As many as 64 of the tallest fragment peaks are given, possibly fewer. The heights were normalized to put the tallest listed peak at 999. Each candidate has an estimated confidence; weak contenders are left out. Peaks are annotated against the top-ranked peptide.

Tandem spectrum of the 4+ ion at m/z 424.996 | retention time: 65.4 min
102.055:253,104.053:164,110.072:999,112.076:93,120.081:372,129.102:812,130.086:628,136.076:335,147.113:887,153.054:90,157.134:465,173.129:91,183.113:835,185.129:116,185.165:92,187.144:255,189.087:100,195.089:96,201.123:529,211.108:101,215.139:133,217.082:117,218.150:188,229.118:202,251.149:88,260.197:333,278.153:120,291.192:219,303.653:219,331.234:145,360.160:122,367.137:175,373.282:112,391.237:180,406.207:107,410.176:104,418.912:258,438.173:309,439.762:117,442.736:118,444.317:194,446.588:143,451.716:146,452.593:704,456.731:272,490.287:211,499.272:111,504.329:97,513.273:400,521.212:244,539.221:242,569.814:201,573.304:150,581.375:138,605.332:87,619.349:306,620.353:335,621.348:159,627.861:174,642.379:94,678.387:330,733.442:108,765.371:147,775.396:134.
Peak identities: y(1) +K 147.113; y(2) +A 218.150; y(3) +L 331.234; y(4) +L 444.317; y(5) +H 581.375; y(5) 2+ 291.192; y(11) 2+ 627.861; y(11) 3+ 418.912; y(12) 2+ +T 678.387; y(12) 3+ 452.593; y(13) 3+ +L 490.287; b(2) +EV 229.118; y(1)-H2O 129.102; y(1)-NH3 130.086; y(11)-NH3 2+ 619.349; b(2)-H2O 211.108; b(7)-H2O 2+ 391.237; b(9)-H2O 2+ 499.272; a(1) 102.055; a(2) 201.123; internal LA-CO 157.134; internal LA 185.129; internal LT-CO 187.144; internal TS 189.087; internal LT 215.139; internal DT 217.082; internal HL 251.149; imm. H 110.072
Plausible peptides: {"EVLTSRLDTTHLLAK": "very high, 99%"}
Modifications: none; Elemental formula: C74H129N21O24; Monoisotopic mass: 1695.9519 Da; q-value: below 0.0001; Species: Mus musculus; Precursor neutral mass: 1695.955 Da

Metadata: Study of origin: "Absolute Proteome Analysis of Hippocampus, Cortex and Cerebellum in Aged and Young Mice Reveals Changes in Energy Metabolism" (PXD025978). Sample source (organism): Mus musculus. Sample conditions: strain: C57BL/10J; extract: SDS lysate, MED FASP LysC and trypsin digest. The proteins underwent trypsin digestion. Fragment spectra were generated by HCD and measured on Q Exactive HF.